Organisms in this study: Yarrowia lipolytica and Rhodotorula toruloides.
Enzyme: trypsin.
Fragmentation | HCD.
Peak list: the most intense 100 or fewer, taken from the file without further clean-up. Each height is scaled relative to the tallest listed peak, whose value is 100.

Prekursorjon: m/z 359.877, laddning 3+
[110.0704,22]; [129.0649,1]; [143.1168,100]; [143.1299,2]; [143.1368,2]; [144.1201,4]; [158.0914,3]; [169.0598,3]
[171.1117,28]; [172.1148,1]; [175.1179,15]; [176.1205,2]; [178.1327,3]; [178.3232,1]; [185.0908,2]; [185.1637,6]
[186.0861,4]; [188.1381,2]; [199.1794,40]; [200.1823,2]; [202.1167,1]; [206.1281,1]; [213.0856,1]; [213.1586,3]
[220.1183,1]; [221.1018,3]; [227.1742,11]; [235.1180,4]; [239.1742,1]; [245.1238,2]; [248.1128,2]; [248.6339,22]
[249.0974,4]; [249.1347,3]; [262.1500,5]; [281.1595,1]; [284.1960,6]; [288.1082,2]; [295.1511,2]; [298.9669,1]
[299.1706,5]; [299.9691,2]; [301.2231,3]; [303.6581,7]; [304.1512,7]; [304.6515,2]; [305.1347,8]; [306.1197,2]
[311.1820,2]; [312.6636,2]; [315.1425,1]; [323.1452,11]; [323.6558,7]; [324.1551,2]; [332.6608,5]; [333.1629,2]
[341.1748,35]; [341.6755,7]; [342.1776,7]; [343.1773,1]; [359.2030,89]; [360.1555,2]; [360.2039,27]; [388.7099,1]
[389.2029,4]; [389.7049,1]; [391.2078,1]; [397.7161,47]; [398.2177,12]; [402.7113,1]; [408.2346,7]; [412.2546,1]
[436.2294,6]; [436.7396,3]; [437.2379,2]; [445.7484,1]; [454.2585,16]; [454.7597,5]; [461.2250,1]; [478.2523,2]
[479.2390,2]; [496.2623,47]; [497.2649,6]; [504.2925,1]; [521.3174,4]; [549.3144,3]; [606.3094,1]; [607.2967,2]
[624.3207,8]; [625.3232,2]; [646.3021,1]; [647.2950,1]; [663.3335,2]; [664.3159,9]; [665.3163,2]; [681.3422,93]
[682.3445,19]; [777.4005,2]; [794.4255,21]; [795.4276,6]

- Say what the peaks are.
  y1 +R 175.1179
y2 +S 262.1500
y4 +HP 496.2623
y4^2 248.6339
y5 +Q 624.3207
y5^2 312.6636
y6 +G 681.3422
y6^2 341.1748
y7 +L 794.4255
y7^2 397.7161
y8^2 +L 454.2585
b2 +AV 171.1117
b3 +L 284.1960
y1-NH3 158.0914
y2-NH3 245.1238
y4-H2O 478.2523
y4-NH3 479.2390
y5-H2O 606.3094
y5-NH3 607.2967
y5-H2O^2 303.6581
y5-NH3^2 304.1512
y6-H2O 663.3335
y6-NH3 664.3159
y6-NH3^2 332.6608
y7-NH3 777.4005
y7-H2O^2 388.7099
y7-NH3^2 389.2029
y8-NH3^2 445.7484
a2 143.1168
internal PS 185.0908
internal VL-CO 185.1637
internal GQ 186.0861
internal LL-CO 199.1794
internal VL 213.1586
internal LL 227.1742
internal HP 235.1180
internal LGQ 299.1706
internal GQH 323.1452
internal LLGQ 412.2546
internal LGQH 436.2294
Imm-H 110.0704
a2+i 144.1201
b2+i 172.1148
y1+i 176.1205
internal LL-CO+i 200.1823
y4^2+i 249.1347
y5-NH3^2+i 304.6515
y6-NH3^2+i 333.1629
y6^2+i 341.6755
y7-NH3^2+i 389.7049
y7^2+i 398.2177
y8^2+i 454.7597
y4+i 497.2649
y5+i 625.3232
y6-NH3+i 665.3163
y6+i 682.3445
y7+i 795.4276

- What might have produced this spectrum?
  {"AVLLGQHPSR": "99%"}